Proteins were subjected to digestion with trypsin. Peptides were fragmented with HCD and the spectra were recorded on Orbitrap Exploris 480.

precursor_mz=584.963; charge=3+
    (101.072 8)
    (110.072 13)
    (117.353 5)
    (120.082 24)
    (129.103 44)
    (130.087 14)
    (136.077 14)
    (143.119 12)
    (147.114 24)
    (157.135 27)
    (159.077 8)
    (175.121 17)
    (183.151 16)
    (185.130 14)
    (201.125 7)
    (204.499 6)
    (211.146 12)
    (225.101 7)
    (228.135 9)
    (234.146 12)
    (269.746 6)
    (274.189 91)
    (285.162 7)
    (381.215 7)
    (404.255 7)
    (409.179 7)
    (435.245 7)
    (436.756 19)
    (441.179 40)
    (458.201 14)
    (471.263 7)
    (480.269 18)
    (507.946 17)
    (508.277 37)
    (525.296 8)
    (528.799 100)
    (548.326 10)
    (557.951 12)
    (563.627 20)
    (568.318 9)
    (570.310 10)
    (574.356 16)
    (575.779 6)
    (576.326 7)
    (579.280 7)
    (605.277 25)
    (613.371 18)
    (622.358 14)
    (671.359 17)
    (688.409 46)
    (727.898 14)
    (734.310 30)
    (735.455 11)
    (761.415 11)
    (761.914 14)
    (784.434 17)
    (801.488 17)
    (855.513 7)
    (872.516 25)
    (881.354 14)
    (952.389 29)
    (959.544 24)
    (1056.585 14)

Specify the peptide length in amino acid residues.
The peptide has 15 residues.

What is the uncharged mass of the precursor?
M = (m/z − 1.00728) × 3 = 1751.867 Da.

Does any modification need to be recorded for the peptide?
Yes, list oxidation on M7.

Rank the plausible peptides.
DRADFEM(ox)ALNGIKEK
How sure: 99%
Next best: none

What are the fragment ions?
688.409 y6+, 129.103 y1-H2O+, 441.179 b7++, 734.310 b6+, 952.389 b8+, 605.277 b5+, 872.516 y8+, 120.082 imm(F), 147.114 y1+, 563.627 precursor-CH4SO+++, 436.756 y8++, 801.488 y7+, 574.356 y5+, 130.087 y1-NH3+, 458.201 b4+, 881.354 b7+, 404.255 y3+, 855.513 y8-NH3+, 579.280 precursor-NH3+++
Looks chimeric with: LPSHLLQFSK (2+), giving 211.146 b2+, 234.146 y2+, 381.215 y3+, 548.326 b5+, 622.358 y5+, 1056.585 y9+